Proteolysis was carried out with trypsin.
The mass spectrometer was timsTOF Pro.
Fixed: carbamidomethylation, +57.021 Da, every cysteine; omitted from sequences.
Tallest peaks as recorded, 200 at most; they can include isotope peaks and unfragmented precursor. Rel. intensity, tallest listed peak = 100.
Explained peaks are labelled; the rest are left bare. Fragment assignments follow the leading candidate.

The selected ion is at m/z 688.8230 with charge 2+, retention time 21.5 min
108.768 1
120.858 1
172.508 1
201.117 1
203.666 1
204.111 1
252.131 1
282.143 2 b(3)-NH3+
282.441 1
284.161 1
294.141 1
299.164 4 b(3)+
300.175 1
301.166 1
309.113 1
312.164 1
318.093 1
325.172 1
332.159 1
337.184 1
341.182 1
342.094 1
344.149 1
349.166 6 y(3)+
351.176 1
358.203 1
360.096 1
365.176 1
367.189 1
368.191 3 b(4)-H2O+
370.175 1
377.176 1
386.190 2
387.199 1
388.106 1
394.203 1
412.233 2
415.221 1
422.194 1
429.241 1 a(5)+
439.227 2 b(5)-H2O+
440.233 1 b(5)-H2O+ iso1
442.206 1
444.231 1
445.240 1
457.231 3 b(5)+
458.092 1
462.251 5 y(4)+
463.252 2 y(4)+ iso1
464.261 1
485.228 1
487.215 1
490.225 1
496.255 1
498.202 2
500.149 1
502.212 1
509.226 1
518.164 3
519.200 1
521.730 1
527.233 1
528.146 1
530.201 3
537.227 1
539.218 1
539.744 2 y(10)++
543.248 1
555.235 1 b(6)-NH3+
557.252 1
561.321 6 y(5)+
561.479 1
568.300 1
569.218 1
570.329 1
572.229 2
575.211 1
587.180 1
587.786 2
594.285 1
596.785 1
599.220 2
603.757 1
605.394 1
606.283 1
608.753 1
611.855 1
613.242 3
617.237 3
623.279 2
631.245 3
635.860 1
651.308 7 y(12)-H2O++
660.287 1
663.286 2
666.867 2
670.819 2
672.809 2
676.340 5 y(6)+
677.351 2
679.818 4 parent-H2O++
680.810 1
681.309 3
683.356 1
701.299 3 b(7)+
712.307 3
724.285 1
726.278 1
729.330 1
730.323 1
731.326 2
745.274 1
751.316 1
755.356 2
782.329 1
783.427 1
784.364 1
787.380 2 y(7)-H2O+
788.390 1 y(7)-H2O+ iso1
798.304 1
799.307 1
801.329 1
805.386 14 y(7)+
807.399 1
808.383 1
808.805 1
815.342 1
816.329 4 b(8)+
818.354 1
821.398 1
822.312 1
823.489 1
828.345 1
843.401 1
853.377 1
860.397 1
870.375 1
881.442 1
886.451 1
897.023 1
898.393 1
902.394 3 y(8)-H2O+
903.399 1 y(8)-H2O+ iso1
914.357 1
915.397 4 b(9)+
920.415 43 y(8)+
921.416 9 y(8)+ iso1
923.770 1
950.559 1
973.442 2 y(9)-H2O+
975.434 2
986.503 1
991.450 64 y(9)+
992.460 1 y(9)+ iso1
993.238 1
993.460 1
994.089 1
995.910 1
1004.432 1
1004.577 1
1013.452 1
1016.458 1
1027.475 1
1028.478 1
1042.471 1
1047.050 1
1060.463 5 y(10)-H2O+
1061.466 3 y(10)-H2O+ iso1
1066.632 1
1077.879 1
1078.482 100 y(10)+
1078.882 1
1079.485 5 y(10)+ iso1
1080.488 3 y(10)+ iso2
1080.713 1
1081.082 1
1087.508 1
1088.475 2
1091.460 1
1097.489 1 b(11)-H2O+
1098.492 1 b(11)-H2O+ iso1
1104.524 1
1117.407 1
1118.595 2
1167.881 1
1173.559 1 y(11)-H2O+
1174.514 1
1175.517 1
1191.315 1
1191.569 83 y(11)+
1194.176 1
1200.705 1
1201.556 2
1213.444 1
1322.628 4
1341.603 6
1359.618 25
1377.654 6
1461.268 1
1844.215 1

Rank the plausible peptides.
GQLSADEDVLSDK
Confidence: 99%

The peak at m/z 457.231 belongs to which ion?
Peak at m/z 457.231, assigned b(5)+: the first 5 residues (GQLSA), charge 1+.

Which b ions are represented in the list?
b3, b5, b7, b8 and b9.

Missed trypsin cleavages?
None present.